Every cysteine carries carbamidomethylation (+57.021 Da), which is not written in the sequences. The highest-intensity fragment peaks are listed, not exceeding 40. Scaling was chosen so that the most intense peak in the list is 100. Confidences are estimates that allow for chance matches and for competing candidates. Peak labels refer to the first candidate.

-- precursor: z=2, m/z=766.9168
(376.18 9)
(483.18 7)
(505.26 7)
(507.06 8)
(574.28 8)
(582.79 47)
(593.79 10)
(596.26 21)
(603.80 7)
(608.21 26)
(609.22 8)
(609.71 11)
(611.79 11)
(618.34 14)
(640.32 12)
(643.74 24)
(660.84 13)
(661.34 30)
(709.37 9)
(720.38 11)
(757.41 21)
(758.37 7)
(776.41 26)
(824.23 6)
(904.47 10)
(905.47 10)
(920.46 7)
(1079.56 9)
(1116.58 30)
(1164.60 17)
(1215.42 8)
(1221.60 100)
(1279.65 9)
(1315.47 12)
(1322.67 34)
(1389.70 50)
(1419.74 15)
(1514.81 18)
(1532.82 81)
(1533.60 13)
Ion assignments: 505.26: y(4), 618.34: y(5) +L, 776.41: y(7) +GT, 904.47: y(8) +Q, 1164.60: y(10) +PY, 582.79: y(10)++, 1221.60: y(11) +G, 660.84: y(12)++ +V, 1419.74: y(13) +V, 574.28: y(10)-NH3++, 1532.82: p, 905.47: y(8) M+1
Leading candidate: LVVGPYQGTLGCLR 99%
Modifications: only the fixed ones | Theoretical neutral mass: 1531.8181 Da | Mass error: +0.6 ppm | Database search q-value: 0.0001 | Organism: Caulobacter vibrioides

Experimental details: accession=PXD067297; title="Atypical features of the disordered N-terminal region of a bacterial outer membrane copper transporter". The sample comes from Caulobacter vibrioides NA1000. Sample conditions: strain: NA1000; medium: PYE. The protease here was trypsin. MS/MS acquired on timsTOF Pro.